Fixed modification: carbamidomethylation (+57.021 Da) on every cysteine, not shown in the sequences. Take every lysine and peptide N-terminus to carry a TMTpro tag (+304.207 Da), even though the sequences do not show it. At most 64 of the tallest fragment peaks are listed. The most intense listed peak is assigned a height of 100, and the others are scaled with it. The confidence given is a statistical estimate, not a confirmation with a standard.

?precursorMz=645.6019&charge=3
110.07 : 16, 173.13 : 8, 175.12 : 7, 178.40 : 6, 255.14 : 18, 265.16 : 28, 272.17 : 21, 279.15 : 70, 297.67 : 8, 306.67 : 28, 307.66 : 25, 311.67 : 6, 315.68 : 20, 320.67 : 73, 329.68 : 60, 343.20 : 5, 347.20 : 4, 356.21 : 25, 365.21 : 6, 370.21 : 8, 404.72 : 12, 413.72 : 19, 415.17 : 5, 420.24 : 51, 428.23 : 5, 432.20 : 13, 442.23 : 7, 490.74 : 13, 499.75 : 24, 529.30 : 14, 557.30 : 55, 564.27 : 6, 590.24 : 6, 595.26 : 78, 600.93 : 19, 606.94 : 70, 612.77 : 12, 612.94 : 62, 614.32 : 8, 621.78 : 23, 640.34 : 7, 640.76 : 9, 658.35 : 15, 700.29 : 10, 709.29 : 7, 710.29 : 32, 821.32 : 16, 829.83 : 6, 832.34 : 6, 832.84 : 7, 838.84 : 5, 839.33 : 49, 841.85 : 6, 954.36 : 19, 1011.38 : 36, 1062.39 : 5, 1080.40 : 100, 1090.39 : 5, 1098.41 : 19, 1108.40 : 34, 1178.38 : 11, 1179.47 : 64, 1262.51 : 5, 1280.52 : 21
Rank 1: DHTVS(ph)GDEDYCPR
Posterior probability: 99%
Elemental formula: C70[13C]7H117N20[15N]2O32PS; Theoretical neutral mass: 1933.7838 Da; Error: +0.0 ppm; Share of listed intensity explained: 71%; Bonds covered: 12 of 12; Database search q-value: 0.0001; Protein: Tyrosine-protein kinase BAZ1B (BAZ1B, Q9UIG0); Protein positions: 943-955; Species: Homo sapiens; Residues the ladder does not order: none
Assignments: y1 +R 175.12 | y2 +P 272.17 | y3 +C 432.20 | y4 +Y 595.26 | y5 +D 710.29 | y6 +E 839.33 | y7 +D 954.36 | y8 +G 1011.38 | y9 +S(ph) 1178.38 | b1 +D 420.24 | b2 +H 557.30 | b2(2+) 279.15 | b3 +T 658.35 | b3(2+) 329.68 | y2-NH3 255.14 | y3-NH3 415.17 | y6-H2O 821.32 | y9-H3PO4 1080.40 | y10-H3PO4 1179.47 | y10-H3PO4(2+) 590.24 | y11-H3PO4 1280.52 | y11-H3PO4(2+) 640.76 | y12-H3PO4(2+) 709.29 | b3-H2O 640.34 | b3-H2O(2+) 320.67 | b4-H2O(2+) 370.21 | b5-H3PO4(2+) 413.72 | b6-H3PO4(2+) 442.23 | b7-H3PO4(2+) 499.75 | b8-H3PO4(2+) 564.27 | b9-H3PO4(2+) 621.78 | a2 529.30 | p-H3PO4(3+) 612.94 | immonium H 110.07

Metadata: The sample was obtained from Homo sapiens. Experimental condition: extract: phosphopeptide enrichment (Fe-NTA). Enzyme used for proteolysis: trypsin. Mass spectrometer Orbitrap Fusion Lumos, fragmentation HCD.